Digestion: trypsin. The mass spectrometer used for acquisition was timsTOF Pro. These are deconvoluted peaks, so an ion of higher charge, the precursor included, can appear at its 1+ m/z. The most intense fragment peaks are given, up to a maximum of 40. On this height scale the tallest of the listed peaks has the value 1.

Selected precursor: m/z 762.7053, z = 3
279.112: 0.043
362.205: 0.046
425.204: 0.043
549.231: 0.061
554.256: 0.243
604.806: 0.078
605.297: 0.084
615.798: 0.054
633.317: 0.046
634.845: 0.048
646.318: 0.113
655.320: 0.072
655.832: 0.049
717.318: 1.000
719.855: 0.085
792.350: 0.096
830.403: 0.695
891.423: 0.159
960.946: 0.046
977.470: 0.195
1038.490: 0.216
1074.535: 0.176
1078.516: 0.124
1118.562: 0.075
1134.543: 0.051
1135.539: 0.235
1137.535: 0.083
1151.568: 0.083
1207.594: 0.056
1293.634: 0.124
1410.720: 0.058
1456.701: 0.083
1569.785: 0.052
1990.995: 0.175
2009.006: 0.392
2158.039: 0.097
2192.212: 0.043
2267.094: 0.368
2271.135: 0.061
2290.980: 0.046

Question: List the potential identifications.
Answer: NYAEAKDVFLGTFLYEYSR, confident, 99%

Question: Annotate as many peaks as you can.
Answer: 362.21 is internal TFL | 549.23 is b5+ | 554.26 is y4+ | 604.81 is b11++ | 646.32 is b12-H2O++ | 655.32 is b12++ | 717.32 is y5+ | 719.86 is b13-H2O++ | 792.35 is b7+ | 830.40 is y6+ | 891.42 is b8+ | 977.47 is y7+ | 1038.49 is b9+ | 1078.52 is y8+ | 1134.54 is b10-NH3+ | 1135.54 is y9+ | 1151.57 is b10+ | 1456.70 is b13+ | 1569.79 is b14+ | 1991.00 is y17-H2O+ | 2009.01 is y17+

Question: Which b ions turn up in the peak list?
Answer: b5, b7, b8, b9, b10, b11, b12, b13 and b14.